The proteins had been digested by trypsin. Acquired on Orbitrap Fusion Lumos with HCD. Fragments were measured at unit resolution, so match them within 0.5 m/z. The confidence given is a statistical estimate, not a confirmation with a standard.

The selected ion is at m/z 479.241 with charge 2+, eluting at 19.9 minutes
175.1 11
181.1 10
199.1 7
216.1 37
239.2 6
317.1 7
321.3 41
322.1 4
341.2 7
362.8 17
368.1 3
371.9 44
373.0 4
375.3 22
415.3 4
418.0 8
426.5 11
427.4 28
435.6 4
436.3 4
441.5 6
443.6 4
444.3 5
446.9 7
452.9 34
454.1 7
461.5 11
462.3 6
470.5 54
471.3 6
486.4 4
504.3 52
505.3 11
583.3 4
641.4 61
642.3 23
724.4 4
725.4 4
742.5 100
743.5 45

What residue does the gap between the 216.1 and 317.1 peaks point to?
A difference of 101.0 is observed; it matches threonine (T), residue mass 101.0.

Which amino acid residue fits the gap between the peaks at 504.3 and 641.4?
The residue mass of histidine (H) is 137.1, which matches the gap of 137.1.

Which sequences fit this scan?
{"SQTHESLR": "very strong, 99%"}

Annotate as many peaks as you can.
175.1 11 y1
181.1 10 n/a
199.1 7 b2-NH3
216.1 37 b2
239.2 6 n/a
317.1 7 b3
321.3 41 y5(2+)
322.1 4 n/a
341.2 7 n/a
362.8 17 y6-H2O(2+)
368.1 3 n/a
371.9 44 y6(2+)
373.0 4 n/a
375.3 22 y3
415.3 4 n/a
418.0 8 n/a
426.5 11 n/a
427.4 28 n/a
435.6 4 n/a
436.3 4 b4-H2O
441.5 6 n/a
443.6 4 n/a
444.3 5 n/a
446.9 7 n/a
452.9 34 n/a
454.1 7 n/a
461.5 11 n/a
462.3 6 n/a
470.5 54 p-H2O(2+)
471.3 6 n/a
486.4 4 y4-H2O
504.3 52 y4
505.3 11 y4 iso1
583.3 4 b5
641.4 61 y5
642.3 23 y5 iso1
724.4 4 y6-H2O
725.4 4 n/a
742.5 100 y6
743.5 45 y6 iso1